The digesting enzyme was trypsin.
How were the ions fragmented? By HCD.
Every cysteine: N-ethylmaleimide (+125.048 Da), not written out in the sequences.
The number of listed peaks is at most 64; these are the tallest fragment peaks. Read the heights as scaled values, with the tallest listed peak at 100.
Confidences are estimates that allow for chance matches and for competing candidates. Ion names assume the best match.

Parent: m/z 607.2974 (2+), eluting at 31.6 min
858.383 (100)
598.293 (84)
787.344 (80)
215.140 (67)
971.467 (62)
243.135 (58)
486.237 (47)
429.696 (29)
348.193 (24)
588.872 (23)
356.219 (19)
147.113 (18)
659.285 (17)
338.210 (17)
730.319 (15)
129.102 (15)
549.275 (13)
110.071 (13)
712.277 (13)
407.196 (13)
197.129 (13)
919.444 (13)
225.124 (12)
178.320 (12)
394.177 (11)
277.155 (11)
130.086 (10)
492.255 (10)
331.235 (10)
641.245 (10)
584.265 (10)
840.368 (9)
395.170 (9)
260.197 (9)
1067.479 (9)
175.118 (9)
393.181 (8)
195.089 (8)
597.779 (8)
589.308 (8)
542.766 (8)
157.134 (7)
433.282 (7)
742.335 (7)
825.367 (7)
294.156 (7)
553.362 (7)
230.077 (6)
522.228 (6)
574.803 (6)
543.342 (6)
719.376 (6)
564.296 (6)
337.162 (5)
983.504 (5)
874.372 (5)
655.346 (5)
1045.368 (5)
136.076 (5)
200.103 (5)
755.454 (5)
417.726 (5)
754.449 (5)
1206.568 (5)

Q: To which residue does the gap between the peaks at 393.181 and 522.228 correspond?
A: The gap equals 129.047 and corresponds to glutamate (E), which has a residue mass of 129.043.

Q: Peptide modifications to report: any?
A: No modification to report.

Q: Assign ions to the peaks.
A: 110.071 Imm-H | 129.102 y1-H2O | 130.086 y1-NH3 | 147.113 y1 | 200.103 internal-AGA | 215.140 a2 | 225.124 b2-H2O | 243.135 b2 | 337.162 internal-AGAH | 338.210 b3-H2O | 356.219 b3 | 393.181 y3 | 394.177 y7 2+ | 395.170 internal-GAHE | 429.696 y8 2+ | 486.237 y9 2+ | 522.228 y4 | 598.293 prec-H2O 2+ | 659.285 y5 | 730.319 y6 | 787.344 y7 | 840.368 y8-H2O | 858.383 y8 | 971.467 y9 | 1067.479 b10

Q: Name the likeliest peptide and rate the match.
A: ELLAGAHEMDK
Confidence: 99%

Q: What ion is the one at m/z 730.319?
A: Ion: y6. m/z: 730.319. Corresponds to the last 6 residues (AHEMDK), charge 1+.

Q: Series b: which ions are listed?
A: b2, b3 and b10.

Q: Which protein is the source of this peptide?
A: Glucose-6-phosphate isomerase (FGENESH: predicted gene_10.249, A0A0K3CQR7, Rhodotorula toruloides), residues 319 to 329; number of other genes with the same peptide: 3.